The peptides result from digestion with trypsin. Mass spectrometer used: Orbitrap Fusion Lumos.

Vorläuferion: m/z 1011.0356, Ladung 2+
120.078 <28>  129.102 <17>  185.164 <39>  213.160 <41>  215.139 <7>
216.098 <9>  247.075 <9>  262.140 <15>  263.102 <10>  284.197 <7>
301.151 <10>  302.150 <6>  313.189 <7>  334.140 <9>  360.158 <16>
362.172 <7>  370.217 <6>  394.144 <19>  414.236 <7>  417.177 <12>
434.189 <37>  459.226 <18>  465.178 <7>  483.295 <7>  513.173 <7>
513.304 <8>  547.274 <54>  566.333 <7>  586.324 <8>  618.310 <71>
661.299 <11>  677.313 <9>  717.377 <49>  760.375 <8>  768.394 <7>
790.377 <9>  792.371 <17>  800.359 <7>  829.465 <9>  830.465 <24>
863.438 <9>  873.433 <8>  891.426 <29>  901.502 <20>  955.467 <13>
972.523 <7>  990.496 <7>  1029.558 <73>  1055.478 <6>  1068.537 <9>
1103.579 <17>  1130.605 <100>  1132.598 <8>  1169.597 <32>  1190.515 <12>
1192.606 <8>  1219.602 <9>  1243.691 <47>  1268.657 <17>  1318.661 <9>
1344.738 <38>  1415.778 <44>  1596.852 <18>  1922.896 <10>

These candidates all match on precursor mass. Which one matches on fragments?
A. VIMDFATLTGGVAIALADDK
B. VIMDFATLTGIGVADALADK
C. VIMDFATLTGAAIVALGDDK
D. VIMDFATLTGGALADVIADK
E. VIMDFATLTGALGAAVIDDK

Answer: C

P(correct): 0.99
Assigned peaks: [(120.078, "F immonium"), (129.102, "y1-H2O"), (185.164, "a2"), (213.160, "b2"), (215.139, "TL internal"), (247.075, "MD internal"), (262.140, "y2"), (263.102, "DF internal"), (284.197, "AIV internal"), (301.151, "TGAA internal"), (313.189, "GAAI internal"), (334.140, "DFA internal"), (360.158, "IMD internal"), (394.144, "MDF internal"), (434.189, "y4"), (459.226, "b4"), (465.178, "MDFA internal"), (547.274, "y5"), (618.310, "y6"), (717.377, "y7"), (760.375, "b7-H2O"), (830.465, "y8"), (901.502, "y9"), (1029.558, "y11"), (1130.605, "y12"), (1243.691, "y13"), (1344.738, "y14"), (1415.778, "y15")]